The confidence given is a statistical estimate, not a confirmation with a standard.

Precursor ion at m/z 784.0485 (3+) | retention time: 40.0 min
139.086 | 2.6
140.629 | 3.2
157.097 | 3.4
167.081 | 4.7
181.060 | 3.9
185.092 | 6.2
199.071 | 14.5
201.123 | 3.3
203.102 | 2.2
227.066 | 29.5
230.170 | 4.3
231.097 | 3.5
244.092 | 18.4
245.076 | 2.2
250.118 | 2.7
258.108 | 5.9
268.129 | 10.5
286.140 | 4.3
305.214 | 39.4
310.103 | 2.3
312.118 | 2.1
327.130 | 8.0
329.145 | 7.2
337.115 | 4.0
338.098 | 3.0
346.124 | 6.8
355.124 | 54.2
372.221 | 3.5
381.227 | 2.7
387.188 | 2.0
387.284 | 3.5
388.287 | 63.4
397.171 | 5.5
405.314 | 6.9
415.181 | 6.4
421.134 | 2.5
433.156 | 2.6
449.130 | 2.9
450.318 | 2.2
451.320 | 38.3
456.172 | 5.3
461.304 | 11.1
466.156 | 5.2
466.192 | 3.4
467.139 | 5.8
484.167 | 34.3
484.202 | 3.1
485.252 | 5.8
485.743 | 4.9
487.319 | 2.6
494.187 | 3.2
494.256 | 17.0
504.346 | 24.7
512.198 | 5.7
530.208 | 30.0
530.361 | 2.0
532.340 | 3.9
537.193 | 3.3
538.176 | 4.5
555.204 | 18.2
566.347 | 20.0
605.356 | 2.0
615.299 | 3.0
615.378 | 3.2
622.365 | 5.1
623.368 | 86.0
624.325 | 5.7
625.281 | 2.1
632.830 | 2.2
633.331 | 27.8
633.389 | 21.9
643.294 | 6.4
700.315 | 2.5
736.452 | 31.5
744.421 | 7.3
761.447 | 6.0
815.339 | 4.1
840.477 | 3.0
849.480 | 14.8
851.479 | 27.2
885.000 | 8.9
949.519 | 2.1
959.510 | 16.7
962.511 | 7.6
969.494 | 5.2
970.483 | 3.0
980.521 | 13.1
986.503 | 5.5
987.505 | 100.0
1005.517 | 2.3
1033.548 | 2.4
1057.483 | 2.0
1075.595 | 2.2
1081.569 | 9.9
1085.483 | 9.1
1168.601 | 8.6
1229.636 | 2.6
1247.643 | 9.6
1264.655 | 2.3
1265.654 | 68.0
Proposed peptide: (ac)-S(ph)DQEAK(tmtpro)PSTEDLGDK(tmtpro)
Confidence: confident, 99%
Not ruled out: nothing close
Modified residues: acetylation on the N-terminus, phosphorylation on S1, a TMTpro tag on K6 and a TMTpro tag on K15 | Molecular formula: C83[13C]14H159N20[15N]4O40P | Share of listed intensity explained: 75% | Bonds covered: 12 of 14
Interpreted peaks:
int(PS-CO) 157.097
int(PS-H2O) 167.081
int(PS) 185.092
int(TE-CO) 203.102
b2-H3PO4 227.066
int(TE) 231.097
int(DQ) 244.092
int(ED) 245.076
int(QE) 258.108
int(PST-H2O) 268.129
int(PST) 286.140
whole tag 305.214
int(QEA) 329.145
int(TED) 346.124
b3-H3PO4 355.124
int(PSTE) 415.181
int(STED) 433.156
y1 451.320
b4-H3PO4 484.167
b6-H3PO4++ 494.256
int(AK(tmtpro)) 504.346
int(PSTED) 530.208
int(K(tmtpro)P) 530.361
b5-H3PO4 555.204
y2 566.347
y3-H2O 605.356
int(EAK(tmtpro)-H2O) 615.378
y3 623.368
y9-H2O++ 624.325
y9++ 633.331
int(EAK(tmtpro)) 633.389
int(PSTEDL) 643.294
y4 736.452
int(QEAK(tmtpro)) 761.447
y10-H2O++ 840.477
y10++ 849.480
y5 851.479
y11++ 885.000
y12++ 949.519
y6-H2O 962.511
y6 980.521
b6-H3PO4 987.505
a6 1057.483
y7 1081.569
b6 1085.483
y8 1168.601
y9-H2O 1247.643
y9 1265.654

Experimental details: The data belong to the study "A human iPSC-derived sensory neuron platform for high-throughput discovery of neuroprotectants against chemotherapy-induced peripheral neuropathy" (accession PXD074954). Source organism: Homo sapiens. Conditions of this sample: run type: fraction series; extract: Fe-NTA phosphopeptide enrichment; fraction: 17. The protease used was trypsin. Acquisition details: instrument Orbitrap Ascend, fragmentation HCD.